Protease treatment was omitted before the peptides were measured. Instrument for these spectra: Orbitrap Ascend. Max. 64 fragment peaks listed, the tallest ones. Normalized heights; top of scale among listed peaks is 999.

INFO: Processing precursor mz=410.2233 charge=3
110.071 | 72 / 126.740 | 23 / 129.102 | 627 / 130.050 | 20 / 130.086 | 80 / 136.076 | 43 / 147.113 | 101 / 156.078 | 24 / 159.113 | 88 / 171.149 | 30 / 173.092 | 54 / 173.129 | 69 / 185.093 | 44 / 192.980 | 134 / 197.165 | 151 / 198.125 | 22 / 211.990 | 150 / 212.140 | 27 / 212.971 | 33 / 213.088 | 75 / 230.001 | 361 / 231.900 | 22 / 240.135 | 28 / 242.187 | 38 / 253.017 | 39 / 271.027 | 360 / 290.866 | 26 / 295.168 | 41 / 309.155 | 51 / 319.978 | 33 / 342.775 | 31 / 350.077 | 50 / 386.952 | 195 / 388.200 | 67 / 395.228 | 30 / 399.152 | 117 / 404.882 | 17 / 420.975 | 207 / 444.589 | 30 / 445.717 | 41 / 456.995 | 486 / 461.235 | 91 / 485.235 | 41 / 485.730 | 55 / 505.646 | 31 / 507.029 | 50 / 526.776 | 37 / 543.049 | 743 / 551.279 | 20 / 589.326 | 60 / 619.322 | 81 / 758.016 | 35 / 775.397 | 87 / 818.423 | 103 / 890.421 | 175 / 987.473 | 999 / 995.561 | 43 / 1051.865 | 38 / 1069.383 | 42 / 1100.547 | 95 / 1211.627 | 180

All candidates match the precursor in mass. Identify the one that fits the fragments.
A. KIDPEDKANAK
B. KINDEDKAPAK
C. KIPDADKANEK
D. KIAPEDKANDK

KIPDADKANEK, labeled C. The number of matched b and y ions is 6 for A, 4 for B, 11 for C and 4 for D.

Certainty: 99%
Peak annotations: y1-H2O 129.102; y1-NH3 130.086; y1 147.113; b2 242.187; y5++ 295.168; y7++ 388.200; internal-PDAD 399.152; y8++ 445.717; y4 461.235; y9-H2O++ 485.235; y9-NH3++ 485.730; y5 589.326; y7 775.397; y8 890.421; y9 987.473; y10 1100.547